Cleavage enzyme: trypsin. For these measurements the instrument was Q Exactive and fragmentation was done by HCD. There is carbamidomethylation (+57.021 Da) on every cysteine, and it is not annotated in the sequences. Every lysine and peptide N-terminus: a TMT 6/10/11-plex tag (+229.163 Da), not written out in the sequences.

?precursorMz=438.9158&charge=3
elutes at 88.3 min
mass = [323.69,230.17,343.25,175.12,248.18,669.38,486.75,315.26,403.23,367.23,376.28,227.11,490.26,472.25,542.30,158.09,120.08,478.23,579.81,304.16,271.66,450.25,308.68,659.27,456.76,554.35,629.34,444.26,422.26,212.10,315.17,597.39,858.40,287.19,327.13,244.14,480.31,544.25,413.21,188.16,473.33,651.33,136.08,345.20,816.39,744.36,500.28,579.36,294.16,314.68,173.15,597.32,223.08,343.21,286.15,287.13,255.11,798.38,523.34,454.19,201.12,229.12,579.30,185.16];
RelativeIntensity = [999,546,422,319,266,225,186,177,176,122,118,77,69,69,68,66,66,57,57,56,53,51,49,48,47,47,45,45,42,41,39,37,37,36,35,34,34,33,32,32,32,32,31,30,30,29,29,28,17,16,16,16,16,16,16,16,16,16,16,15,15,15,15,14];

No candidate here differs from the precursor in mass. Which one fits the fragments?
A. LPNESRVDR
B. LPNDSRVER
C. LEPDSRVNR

B
Matched b and y fragment ions: 4 for A, 9 for B and 3 for C.

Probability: 0.99
Peak assignments: [(158.09, "y1-17"), (175.12, "y1"), (201.12, "int. VE-28"), (212.10, "int. PN"), (229.12, "int. VE"), (230.17, "tag ion"), (244.14, "int. SR"), (271.66, "y4-17(2+)"), (286.15, "y2-18"), (287.13, "y2-17"), (304.16, "y2"), (314.68, "y5-18(2+)"), (315.17, "y5-17(2+)"), (315.26, "a1"), (323.69, "y5(2+)"), (327.13, "int. PND"), (343.21, "int. SRV"), (343.25, "b1"), (403.23, "y3"), (456.76, "b6(2+)"), (472.25, "int. SRVE"), (478.23, "y8-17(2+)"), (486.75, "y8(2+)"), (542.30, "y4-17"), (554.35, "b3"), (629.34, "y5-17"), (669.38, "b4"), (744.36, "y6-17"), (858.40, "y7-17")]